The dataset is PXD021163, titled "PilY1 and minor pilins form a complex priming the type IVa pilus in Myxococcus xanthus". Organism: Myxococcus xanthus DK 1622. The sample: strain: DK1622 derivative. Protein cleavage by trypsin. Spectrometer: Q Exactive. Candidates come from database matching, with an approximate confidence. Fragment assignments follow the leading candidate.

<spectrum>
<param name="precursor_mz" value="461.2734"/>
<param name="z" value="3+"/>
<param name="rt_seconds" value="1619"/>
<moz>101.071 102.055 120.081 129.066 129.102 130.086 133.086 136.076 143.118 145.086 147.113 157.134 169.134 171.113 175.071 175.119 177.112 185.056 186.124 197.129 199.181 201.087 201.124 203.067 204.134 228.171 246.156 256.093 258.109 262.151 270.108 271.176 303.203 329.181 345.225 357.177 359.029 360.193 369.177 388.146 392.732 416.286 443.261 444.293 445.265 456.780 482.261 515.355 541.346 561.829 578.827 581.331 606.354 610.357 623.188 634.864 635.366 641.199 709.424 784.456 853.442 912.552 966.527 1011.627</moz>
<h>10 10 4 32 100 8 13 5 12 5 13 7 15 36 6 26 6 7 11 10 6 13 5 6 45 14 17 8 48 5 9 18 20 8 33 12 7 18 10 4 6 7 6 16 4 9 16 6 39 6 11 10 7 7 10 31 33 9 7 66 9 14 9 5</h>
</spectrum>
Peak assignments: {"y1 +K": 147.113, "y2 +G": 204.134, "y3 +V": 303.203, "y4 +L": 416.286, "y5 +V": 515.355, "y8 +PGD": 784.456, "y8(2+)": 392.732, "y9 +K": 912.552, "y9(2+)": 456.780, "y10 +V": 1011.627, "y12(2+) +AE": 606.354, "y13(2+) +G": 634.864, "b2 +IG": 171.113, "b10": 966.527, "y1-18": 129.102, "y1-17": 130.086, "y2-18": 186.124, "y11-18(2+)": 561.829, "b6-17": 581.331, "a2": 143.118, "internal GAE": 258.109, "internal PGD": 270.108, "internal GAEV": 357.177, "internal PGDV": 369.177, "internal PGDVL": 482.261, "immonium E": 102.055, "y13(2+) isotope": 635.366}
ID: IGAEVKPGDVLVGK
Probability: 0.99
Mods: none
Molecular formula: C62H108N16O19
Mass error: +0.5 ppm
Share of listed intensity explained: 57%
Backbone bonds with an ion: 10 of 13
Protein: DNA-directed RNA polymerase subunit beta (rpoB, Q1D7U3)
Precursor neutral mass: 1380.798 Da
Residues the ladder does not order: A3-E4, P7-D9